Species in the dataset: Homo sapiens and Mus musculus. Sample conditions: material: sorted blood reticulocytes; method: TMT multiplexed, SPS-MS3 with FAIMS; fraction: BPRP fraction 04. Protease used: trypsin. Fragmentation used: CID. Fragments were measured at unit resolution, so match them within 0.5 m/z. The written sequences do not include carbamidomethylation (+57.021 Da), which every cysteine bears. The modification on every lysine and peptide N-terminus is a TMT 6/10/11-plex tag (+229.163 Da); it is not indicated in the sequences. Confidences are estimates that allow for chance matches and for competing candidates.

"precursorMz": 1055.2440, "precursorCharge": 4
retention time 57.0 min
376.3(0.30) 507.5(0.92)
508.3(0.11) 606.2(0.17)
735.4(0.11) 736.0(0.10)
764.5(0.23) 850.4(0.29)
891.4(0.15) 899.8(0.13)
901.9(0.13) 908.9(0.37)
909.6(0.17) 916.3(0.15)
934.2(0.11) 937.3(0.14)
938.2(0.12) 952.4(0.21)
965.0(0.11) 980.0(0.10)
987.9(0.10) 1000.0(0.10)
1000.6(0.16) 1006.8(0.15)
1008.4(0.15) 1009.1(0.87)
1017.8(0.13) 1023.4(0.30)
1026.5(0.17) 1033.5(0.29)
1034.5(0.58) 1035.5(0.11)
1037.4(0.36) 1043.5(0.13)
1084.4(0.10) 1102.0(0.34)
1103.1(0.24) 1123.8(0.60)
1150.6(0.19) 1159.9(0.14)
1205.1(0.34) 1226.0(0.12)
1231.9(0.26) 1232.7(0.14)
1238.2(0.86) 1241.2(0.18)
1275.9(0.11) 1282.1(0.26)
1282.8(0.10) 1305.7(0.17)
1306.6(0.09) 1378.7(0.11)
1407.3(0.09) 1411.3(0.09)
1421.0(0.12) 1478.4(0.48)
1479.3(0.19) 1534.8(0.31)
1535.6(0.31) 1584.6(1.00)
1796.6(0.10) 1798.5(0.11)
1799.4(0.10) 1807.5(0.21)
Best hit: QTSDSSVGVNHVSSTTSLGEDYEDDDLVNSDEVMK [high]
Calculated monoisotopic mass: 4216.9483 Da; Precursor error: -0.3 ppm; Protein: Atlastin-2 (Atl2, Q6PA06); Position in protein: 22-56; Neutral mass: 4216.947 Da
Labelled peaks:
376.3(0.30) [y1] 507.5(0.92) [y2]
508.3(0.11) [y2 13C] 606.2(0.17) [y3]
735.4(0.11) [y4] 736.0(0.10) [?]
764.5(0.23) [b13++] 850.4(0.29) [y5]
891.4(0.15) [?] 899.8(0.13) [?]
901.9(0.13) [?] 908.9(0.37) [b16++]
909.6(0.17) [?] 916.3(0.15) [b7-H2O]
934.2(0.11) [?] 937.3(0.14) [y6]
938.2(0.12) [?] 952.4(0.21) [b17++]
965.0(0.11) [?] 980.0(0.10) [?]
987.9(0.10) [?] 1000.0(0.10) [?]
1000.6(0.16) [?] 1006.8(0.15) [?]
1008.4(0.15) [?] 1009.1(0.87) [b18++]
1017.8(0.13) [?] 1023.4(0.30) [?]
1026.5(0.17) [?] 1033.5(0.29) [y7-H2O]
1034.5(0.58) [y7-NH3] 1035.5(0.11) [y7-NH3 13C]
1037.4(0.36) [b19++] 1043.5(0.13) [?]
1084.4(0.10) [?] 1102.0(0.34) [?]
1103.1(0.24) [?] 1123.8(0.60) [?]
1150.6(0.19) [y8] 1159.9(0.14) [b21++]
1205.1(0.34) [?] 1226.0(0.12) [?]
1231.9(0.26) [?] 1232.7(0.14) [?]
1238.2(0.86) [?] 1241.2(0.18) [b22++]
1275.9(0.11) [?] 1282.1(0.26) [?]
1282.8(0.10) [?] 1305.7(0.17) [b23++]
1306.6(0.09) [?] 1378.7(0.11) [y10]
1407.3(0.09) [?] 1411.3(0.09) [?]
1421.0(0.12) [b25++] 1478.4(0.48) [b26++]
1479.3(0.19) [?] 1534.8(0.31) [b27++]
1535.6(0.31) [?] 1584.6(1.00) [b28++]
1796.6(0.10) [?] 1798.5(0.11) [?]
1799.4(0.10) [?] 1807.5(0.21) [?]